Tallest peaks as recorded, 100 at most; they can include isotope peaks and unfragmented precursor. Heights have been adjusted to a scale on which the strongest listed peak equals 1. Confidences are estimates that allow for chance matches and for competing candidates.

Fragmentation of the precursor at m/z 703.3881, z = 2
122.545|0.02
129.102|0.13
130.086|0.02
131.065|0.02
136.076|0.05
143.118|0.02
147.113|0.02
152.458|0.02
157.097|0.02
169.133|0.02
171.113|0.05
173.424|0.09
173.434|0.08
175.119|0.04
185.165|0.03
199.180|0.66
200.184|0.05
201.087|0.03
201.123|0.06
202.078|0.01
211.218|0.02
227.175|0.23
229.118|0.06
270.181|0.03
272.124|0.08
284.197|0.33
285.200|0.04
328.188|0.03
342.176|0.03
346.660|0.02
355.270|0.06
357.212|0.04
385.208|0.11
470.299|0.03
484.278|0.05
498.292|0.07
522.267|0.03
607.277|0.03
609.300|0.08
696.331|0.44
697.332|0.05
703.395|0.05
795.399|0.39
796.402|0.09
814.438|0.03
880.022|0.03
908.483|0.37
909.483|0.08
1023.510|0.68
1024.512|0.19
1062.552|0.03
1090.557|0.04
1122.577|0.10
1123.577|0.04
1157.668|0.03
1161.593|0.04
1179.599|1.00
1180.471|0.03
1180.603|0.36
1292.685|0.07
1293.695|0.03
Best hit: IIGVDLVSSRFEA
How sure: 99%
Other candidates: n/a
Elemental formula: C63H104N16O20
Calculated mass: 1404.7613 Da
Error: +0.3 ppm
Intensity explained: 87%
Cleavages seen: 9 of 12
Precursor neutral mass: 1404.762 Da
Stretches of unproven order: R10-A13
Annotation:
y4 522.267
y5 609.300
y6 696.331
y7 795.399
y8 908.483
y9 1023.510
y10 1122.577
y11 1179.599
y12 1292.685
b2 227.175
b3 284.197
b5 498.292
y2-H2O 201.087
y11-H2O 1161.593
a2 199.180
a5 470.299
GV-CO internal 129.102
IG-CO internal 143.118
GV internal 157.097
IG internal 171.113
DL-CO internal 201.123
DL internal 229.118
IGV internal 270.181
GVD internal 272.124
VDL internal 328.188
IGVD internal 385.208
a2+i 200.184
b3+i 285.200
y6+i 697.332
y7+i 796.402
y8+i 909.483
y9+i 1024.512
y10+i 1123.577
y11+i 1180.603
y12+i 1293.695

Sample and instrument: Cleaved with trypsin. Instrument: Orbitrap Fusion, HCD.